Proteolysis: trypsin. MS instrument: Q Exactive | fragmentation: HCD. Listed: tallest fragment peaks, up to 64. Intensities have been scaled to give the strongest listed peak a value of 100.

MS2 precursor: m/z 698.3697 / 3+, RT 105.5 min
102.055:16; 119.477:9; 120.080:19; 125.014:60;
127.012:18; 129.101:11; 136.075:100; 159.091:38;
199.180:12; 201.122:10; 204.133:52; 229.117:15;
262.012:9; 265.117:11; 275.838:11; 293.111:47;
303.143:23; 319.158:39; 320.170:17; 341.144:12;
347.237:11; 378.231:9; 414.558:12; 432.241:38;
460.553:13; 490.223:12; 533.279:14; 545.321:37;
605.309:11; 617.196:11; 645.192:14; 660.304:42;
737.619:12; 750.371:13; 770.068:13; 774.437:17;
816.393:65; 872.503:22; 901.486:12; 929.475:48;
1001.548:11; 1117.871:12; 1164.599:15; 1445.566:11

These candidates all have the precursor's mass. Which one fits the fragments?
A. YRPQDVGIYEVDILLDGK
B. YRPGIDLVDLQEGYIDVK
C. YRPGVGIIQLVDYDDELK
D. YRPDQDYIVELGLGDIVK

A = YRPQDVGIYEVDILLDGK. Tally of matched b and y ions: 11 for A, 1 for B, 1 for C and 2 for D.

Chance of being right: 99%
Annotation: 102.055: E immonium, 129.101: y1-18, 136.075: Y immonium, 201.122: int EV-28, 204.133: y2, 229.117: int EV, 265.117: int YE-28, 293.111: int YE, 303.143: b2-17, 319.158: y3, 320.170: b2, 341.144: int PQD, 432.241: y4, 545.321: y5, 660.304: b5, 816.393: b7, 872.503: y8, 901.486: a8, 929.475: b8, 1001.548: y9, 1164.599: y10